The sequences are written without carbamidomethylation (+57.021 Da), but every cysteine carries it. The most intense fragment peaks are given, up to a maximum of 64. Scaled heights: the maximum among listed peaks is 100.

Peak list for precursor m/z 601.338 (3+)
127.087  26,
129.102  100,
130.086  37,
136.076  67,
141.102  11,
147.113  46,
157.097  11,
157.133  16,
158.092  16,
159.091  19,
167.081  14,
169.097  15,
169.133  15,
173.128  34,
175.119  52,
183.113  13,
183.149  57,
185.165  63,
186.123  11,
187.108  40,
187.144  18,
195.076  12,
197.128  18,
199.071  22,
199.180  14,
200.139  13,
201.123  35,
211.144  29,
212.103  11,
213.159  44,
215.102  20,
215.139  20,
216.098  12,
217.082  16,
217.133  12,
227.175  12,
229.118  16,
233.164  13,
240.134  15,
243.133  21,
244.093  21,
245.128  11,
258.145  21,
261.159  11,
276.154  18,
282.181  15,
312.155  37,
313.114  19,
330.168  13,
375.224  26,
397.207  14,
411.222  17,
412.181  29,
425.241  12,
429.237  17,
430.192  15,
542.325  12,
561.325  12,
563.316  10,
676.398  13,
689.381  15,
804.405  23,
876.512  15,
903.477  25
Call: VLESIFPIVDQSVVEK (almost certain, 99%)
Formula: C83H136N18O26
Theoretical neutral mass: 1800.9873 Da
Explained intensity: 38%
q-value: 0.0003
Observed mass: 1800.992 Da
Fragment assignments:
y1: 147.11
y2: 276.15
y3: 375.22
y5: 561.33
y7: 804.41
y8: 903.48
b2: 213.16
b4: 429.24
b5: 542.33
b6: 689.38
y1-H2O: 129.10
y1-NH3: 130.09
y2-H2O: 258.15
b4-H2O: 411.22
a2: 185.17
internal LES-H2O: 312.16
internal LES: 330.17
internal PIVD: 425.24
internal VDQS: 430.19

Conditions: Proteins were cut into peptides with trypsin. MS2 fragmentation method: HCD.